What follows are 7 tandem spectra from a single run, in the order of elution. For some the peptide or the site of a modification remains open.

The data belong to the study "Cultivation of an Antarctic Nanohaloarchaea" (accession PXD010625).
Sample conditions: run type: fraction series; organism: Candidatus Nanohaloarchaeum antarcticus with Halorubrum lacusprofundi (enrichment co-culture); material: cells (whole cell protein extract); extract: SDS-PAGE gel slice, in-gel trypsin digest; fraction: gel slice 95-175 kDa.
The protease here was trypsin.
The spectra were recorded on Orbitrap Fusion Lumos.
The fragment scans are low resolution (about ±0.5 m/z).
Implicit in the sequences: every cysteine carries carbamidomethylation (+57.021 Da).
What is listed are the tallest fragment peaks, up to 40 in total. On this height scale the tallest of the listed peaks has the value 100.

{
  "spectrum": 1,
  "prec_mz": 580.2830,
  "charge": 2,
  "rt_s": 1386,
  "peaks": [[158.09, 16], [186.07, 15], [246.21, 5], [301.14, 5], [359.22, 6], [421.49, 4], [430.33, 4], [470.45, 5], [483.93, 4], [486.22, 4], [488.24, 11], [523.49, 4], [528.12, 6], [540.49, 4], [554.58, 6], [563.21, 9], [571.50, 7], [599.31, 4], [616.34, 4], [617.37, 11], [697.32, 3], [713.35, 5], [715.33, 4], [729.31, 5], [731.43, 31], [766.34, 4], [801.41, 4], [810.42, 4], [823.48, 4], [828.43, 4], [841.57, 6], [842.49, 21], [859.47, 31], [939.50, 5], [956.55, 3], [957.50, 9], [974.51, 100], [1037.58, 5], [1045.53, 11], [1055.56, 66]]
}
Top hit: NADQNEELVK, probability 80%; or NADQNEEIVK, probability 20%
What each peak is, taking the likeliest candidate: 974.51 y8; 731.43 y6; 859.47 y7; 842.49 y7-NH3; 158.09 a2; 186.07 b2; 1045.53 y9; 488.24 y4; 617.37 y5; 957.50 y8-NH3; 841.57 y7-H2O; 359.22 y3; 246.21 y2; 301.14 b3; 713.35 y6-H2O; 801.41 b7; 523.49 y9 2+; 430.33 y7 2+; 599.31 y5-H2O; 956.55 y8-H2O

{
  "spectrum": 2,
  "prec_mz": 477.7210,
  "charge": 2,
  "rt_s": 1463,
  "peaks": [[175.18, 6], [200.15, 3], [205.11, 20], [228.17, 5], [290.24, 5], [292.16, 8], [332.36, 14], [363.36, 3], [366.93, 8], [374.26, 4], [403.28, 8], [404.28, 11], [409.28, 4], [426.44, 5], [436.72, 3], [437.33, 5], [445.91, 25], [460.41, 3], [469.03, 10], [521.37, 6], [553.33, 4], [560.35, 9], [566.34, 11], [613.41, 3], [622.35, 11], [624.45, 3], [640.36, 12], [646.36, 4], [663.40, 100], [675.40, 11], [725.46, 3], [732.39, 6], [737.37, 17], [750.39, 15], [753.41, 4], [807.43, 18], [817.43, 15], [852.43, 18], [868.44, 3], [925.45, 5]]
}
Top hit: M[+15.9949]GSPYLDR, probability 99%
Theoretical neutral mass: 953.4277 Da
What each peak is: 663.40 y5; 205.11 b2; 807.43 y7; 750.39 y6; 332.36 y5 2+; 404.28 y7 2+; 566.34 y4; 469.03 precursor-H2O 2+; 292.16 b3; 403.28 y3; 175.18 y1; 732.39 y6-H2O; 290.24 y2; 646.36 y5-NH3

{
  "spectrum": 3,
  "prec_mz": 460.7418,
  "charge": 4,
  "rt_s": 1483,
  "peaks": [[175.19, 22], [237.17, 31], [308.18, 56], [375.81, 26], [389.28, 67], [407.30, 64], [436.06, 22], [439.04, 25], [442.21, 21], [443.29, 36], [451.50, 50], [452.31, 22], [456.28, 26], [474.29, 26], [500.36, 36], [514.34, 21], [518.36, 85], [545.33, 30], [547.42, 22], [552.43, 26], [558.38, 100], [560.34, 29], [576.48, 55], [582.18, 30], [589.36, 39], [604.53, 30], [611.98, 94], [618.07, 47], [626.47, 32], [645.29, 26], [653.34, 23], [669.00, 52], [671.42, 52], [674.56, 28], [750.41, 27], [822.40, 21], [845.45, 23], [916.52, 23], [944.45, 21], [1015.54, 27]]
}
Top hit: VHAVPNADRYGAAETIR, probability 99%
Theoretical neutral mass: 1838.9387 Da
What each peak is: 611.98 y11 2+; 518.36 y4; 389.28 y3; 407.30 b4; 308.18 b3; 576.48 y10 2+; 669.00 y12 2+; 671.42 b7-H2O; 589.36 y5; 626.47 b12 2+; 237.17 b2; 456.28 precursor-H2O 4+; 175.19 y1

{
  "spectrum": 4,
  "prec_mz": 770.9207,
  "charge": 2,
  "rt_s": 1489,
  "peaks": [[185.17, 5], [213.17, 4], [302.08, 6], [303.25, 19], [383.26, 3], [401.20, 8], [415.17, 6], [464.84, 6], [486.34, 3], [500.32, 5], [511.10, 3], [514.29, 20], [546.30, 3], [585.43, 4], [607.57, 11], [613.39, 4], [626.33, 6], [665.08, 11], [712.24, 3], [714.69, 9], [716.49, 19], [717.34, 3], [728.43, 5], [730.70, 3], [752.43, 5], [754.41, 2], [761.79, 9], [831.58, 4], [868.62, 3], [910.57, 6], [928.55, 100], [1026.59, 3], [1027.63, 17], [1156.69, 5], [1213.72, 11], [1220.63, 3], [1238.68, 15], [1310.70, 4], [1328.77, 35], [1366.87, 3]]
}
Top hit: IVDGEVPDGLKDKR, probability 99%
Theoretical neutral mass: 1539.8257 Da
What each peak is: 928.55 y8; 1328.77 y12; 514.29 b5; 303.25 y2; 716.49 y6; 1027.63 y9; 1238.68 b12; 607.57 y11 2+; 665.08 y12 2+; 1213.72 y11; 761.79 precursor-H2O 2+; 714.69 y13 2+; 401.20 y3-NH3; 464.84 y8 2+; 910.57 y8-H2O; 1156.69 y10; 185.17 a2; 613.39 b6; 585.43 a6; 831.58 y7; 213.17 b2; 1310.70 y12-H2O; 486.34 a5; 717.34 y6 isotope; 546.30 y4; 1366.87 b13; 1220.63 b12-H2O

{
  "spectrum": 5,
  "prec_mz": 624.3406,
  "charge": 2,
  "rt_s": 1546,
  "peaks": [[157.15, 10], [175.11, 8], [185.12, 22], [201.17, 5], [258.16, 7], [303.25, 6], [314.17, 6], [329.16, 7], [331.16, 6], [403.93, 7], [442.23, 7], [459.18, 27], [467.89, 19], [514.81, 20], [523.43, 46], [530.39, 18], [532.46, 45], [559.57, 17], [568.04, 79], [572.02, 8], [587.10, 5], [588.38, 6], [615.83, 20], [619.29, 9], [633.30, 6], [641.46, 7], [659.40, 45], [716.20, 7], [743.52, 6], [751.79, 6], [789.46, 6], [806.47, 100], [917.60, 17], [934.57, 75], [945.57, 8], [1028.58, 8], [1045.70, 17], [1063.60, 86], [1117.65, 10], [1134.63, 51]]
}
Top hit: IAEQFENIKR, probability 99%
Theoretical neutral mass: 1246.6670 Da
What each peak is: 806.47 y6; 1063.60 y8; 568.04 y9 2+; 934.57 y7; 1134.63 y9; 523.43 y8-H2O 2+; 532.46 y8 2+; 659.40 y5; 185.12 b2; 467.89 y7 2+; 530.39 y4; 917.60 y7-NH3 or a8; 157.15 a2 or y1-H2O; 1117.65 y9-NH3; 175.11 y1; 945.57 b8; 442.23 b4; 641.46 y5-H2O; 403.93 y6 2+; 303.25 y2; 314.17 b3; 789.46 y6-NH3

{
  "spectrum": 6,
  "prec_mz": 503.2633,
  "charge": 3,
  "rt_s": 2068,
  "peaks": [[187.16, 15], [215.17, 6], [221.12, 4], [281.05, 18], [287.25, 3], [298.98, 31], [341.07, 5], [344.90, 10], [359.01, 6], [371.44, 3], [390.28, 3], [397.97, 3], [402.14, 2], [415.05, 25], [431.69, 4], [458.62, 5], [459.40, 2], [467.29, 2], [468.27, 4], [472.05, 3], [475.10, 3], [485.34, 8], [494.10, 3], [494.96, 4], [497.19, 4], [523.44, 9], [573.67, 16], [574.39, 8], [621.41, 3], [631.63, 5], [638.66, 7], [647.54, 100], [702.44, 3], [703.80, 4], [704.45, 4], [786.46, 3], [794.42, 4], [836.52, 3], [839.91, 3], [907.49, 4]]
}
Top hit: TLFTEIDDLRER, probability 99%
Theoretical neutral mass: 1506.7678 Da
What each peak is: 647.54 y10 2+; 573.67 y9 2+; 187.16 a2; 523.44 y8 2+; 215.17 b2; 703.80 y11 2+; 468.27 b8 2+

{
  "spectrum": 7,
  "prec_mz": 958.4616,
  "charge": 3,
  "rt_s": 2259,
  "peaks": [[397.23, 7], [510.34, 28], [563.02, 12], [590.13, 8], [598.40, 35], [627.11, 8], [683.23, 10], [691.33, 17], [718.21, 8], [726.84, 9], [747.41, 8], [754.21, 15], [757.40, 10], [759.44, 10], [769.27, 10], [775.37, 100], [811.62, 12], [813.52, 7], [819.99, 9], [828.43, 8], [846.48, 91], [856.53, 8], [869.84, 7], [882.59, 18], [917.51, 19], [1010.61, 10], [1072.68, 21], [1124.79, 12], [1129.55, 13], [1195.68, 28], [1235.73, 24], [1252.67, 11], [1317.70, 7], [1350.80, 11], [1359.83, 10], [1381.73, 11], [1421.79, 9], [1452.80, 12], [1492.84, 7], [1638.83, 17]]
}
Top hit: IPNANPFQQNAGEAADYLLAPSEEASR, probability 99%
Theoretical neutral mass: 2872.3628 Da
What each peak is: 775.37 y7; 846.48 y8; 598.40 b11 2+; 1195.68 b11; 510.34 b5; 1235.73 y11; 1072.68 y10; 882.59 b8; 691.33 b13 2+; 1638.83 b16; 563.02 b10 2+; 811.62 y15 2+; 1452.80 b14; 1350.80 y12; 1381.73 b13; 1252.67 b12; 757.40 y7-H2O; 1010.61 b9; 726.84 b14 2+; 819.99 b16 2+; 1421.79 y13; 828.43 y8-H2O; 627.11 b12 2+; 718.21 b14-H2O 2+; 1492.84 y14